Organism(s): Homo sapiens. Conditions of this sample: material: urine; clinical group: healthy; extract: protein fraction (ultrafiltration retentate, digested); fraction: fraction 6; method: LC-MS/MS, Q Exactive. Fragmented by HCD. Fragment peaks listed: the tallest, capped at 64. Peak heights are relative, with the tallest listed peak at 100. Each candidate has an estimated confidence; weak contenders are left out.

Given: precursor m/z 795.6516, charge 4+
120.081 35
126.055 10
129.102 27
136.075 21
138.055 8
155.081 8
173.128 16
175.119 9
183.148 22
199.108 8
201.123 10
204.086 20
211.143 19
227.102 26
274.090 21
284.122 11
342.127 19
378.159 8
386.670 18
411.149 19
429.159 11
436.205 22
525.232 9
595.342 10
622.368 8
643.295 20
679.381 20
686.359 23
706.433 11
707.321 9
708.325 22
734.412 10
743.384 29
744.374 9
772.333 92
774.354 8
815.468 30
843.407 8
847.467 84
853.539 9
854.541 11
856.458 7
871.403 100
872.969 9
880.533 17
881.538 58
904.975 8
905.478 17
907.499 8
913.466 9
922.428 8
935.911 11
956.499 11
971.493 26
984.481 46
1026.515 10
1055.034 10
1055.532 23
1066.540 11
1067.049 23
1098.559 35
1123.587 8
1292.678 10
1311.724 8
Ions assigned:
  175.119 y1 +R
  686.359 y6
  743.384 y7 +G
  856.458 y8 +L
  971.493 y9 +D
  1311.724 y12 +VLK
  734.412 y14^2 +GV
  847.467 y16^2 +PE
  904.975 y17^2 +D
  1026.515 y19^2 +NE
  1055.034 y20^2 +G
  1098.559 y21^2 +S
  643.295 b5
  772.333 b6 +E
  386.670 b6^2
  871.403 b7 +V
  436.205 b7^2
  984.481 b8 +I
  622.368 y6-CH4SO
  679.381 y7-CH4SO
  907.499 y9-CH4SO
  815.468 y16-CH4SO^2
  378.159 b6-NH3^2
  843.407 a7
  155.081 int(GP)
  173.128 int(IS-CO)
  199.108 int(PE-CO)
  201.123 int(IS)
  227.102 int(PE)
  284.122 int(PEG)
  342.127 int(EDP)
  595.342 int(PEGVVL)
  1055.532 y20^2 M+1
Likeliest peptide: DRWGQEVISGNEDPEGVVLKDLGPPM[Oxidation]VAR
Posterior probability: 0.99
Calculated monoisotopic mass: 3178.5717 Da
Error: +1.8 ppm
Cleavages seen: 15 of 28
Measured neutral mass: 3178.577 Da
Residues the ladder does not order: D1-Q5, N11-E12, P14-E15, G16-V17, V18-K20, P24-A28